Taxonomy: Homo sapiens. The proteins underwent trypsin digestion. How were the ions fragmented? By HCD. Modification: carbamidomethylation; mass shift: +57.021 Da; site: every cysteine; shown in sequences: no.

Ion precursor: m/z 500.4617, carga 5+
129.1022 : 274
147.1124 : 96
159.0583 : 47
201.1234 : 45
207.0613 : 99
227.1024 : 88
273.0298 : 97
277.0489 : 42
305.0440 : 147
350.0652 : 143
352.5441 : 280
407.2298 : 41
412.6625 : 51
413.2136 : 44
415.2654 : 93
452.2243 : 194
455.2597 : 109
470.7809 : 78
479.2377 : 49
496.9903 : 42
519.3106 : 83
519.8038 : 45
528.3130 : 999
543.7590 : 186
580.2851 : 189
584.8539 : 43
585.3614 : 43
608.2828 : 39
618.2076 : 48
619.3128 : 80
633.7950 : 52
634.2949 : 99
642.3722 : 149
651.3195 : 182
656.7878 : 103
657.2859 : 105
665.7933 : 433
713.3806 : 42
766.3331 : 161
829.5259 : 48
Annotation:
y1 +K 147.1124
y7 829.5259
y7^2 415.2654
y9^2 +PE 528.3130
y9^3 352.5441
y10^2 +L 584.8539
y11^2 +D 642.3722
b6 713.3806
b8^2 +PM[+15.9949] 479.2377
b9^2 +E 543.7590
b10^2 +E 608.2828
b11^2 +D 665.7933
y1-H2O 129.1022
y8-H2O^2 470.7809
y9-H2O^2 519.3106
y9-NH3^2 519.8038
b11-H2O^2 656.7878
b11-NH3^2 657.2859
int(PE) 227.1024
int(PM[+15.9949]EED) 618.2076
Assignment: KETKPEPM[+15.9949]EEDLPENKKQALK
ID confidence: 0.90
Chemical formula: C107H180N28O38S | Calculated mass: 2497.2734 Da | Error: -0.5 ppm | Protein match: Stress-induced-phosphoprotein 1 (STIP1, P31948) | Residues: 207-227 | Measured neutral mass: 2497.272 Da | Order not fixed by the main ion series: K1-E6, P7-M8, P13-E14, N15-L20